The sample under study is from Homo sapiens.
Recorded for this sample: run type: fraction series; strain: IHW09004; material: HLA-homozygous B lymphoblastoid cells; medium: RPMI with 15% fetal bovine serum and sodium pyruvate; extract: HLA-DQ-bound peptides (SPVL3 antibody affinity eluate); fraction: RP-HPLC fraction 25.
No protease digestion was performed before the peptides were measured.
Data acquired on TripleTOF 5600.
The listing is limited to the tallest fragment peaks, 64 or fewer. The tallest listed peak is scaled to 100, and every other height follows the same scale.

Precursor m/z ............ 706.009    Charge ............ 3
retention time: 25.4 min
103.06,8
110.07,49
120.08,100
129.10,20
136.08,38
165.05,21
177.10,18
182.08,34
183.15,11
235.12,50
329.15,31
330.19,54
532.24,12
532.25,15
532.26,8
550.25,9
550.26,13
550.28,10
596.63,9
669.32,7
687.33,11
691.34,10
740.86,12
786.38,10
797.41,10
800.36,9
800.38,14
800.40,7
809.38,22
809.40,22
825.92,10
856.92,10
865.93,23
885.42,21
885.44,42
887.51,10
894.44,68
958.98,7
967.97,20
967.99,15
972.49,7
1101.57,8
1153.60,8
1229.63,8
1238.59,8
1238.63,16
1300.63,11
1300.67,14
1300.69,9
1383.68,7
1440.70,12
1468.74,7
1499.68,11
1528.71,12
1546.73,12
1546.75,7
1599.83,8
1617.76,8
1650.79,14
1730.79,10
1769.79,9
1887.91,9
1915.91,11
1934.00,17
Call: HPISDHEATLRCWALGFY, probability 50% or HPLSDHEATLRCWALGFY, probability 50%
Leucine and isoleucine cannot be told apart here.
Measured neutral mass: 2115.005 Da
Labelled peaks (best match): 110.07 [H immonium] | 120.08 [F immonium] | 136.08 [Y immonium] | 182.08 [y1] | 235.12 [b2] | 329.15 [y2] | 330.19 [b3-H2O] | 532.25 [b5-H2O] | 550.26 [b5] | 669.32 [b6-H2O] | 687.33 [b6] | 800.38 [b14-H2O²⁺] | 809.38 [b14²⁺] | 856.92 [b15-H2O²⁺] | 865.93 [b15²⁺] | 885.44 [b16-H2O²⁺] | 894.44 [b16²⁺] | 958.98 [b17-H2O²⁺] | 967.97 [b17²⁺] | 1229.63 [y10] | 1300.67 [y11] | 1528.71 [b13-H2O] | 1546.73 [b13] | 1617.76 [b14]